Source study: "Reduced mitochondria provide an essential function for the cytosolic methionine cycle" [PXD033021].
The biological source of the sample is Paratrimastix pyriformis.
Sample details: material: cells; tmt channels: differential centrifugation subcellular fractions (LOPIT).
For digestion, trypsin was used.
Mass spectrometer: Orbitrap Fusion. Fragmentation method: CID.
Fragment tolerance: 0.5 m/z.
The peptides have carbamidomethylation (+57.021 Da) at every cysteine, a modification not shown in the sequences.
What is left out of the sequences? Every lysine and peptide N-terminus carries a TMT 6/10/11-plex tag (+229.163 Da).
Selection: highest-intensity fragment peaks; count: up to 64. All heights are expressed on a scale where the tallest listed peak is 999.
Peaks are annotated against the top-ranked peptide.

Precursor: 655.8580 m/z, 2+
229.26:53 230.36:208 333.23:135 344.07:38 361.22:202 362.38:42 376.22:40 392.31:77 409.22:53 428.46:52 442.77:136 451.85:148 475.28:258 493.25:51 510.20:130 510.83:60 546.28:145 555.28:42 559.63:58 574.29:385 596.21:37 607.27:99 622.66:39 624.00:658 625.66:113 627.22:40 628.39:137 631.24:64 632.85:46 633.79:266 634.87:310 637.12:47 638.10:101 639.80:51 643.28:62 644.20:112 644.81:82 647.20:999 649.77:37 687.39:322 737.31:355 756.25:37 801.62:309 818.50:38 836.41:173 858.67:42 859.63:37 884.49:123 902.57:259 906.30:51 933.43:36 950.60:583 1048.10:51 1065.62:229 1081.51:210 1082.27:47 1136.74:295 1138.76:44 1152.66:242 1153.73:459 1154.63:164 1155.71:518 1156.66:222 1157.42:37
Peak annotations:
y3+	409.22
y4+	510.20
y5+	624.00
y6+	737.31
y7+	836.41
y8+	950.60
b1+	361.22
b2+	475.28
b3+	574.29
b4+	687.39
b5+	801.62
b6+	902.57
b7+	1065.62
b8+	1136.74
y2-NH3+	229.26
y3-NH3+	392.31
y4-NH3+	493.25
y5-NH3+	607.27
y7-H2O+	818.50
y8-NH3+	933.43
b6-H2O+	884.49
a1+	333.23
a3+	546.28
precursor-H2O++	647.20
b1+ isotope	362.38
Call: MNVLNTYAR 99%
Mods: only the fixed ones | Formula: C54[13C]4H96N15[15N]O16S | Precursor error: -0.1 ppm | Share of listed intensity explained: 57% | Cleavages seen: 8 of 8 | Source protein: Dynein-1-alpha heavy chain (PAPYR_6141, A0ABQ8UIC2) | Species: Paratrimastix pyriformis | Neutral mass: 1309.701 Da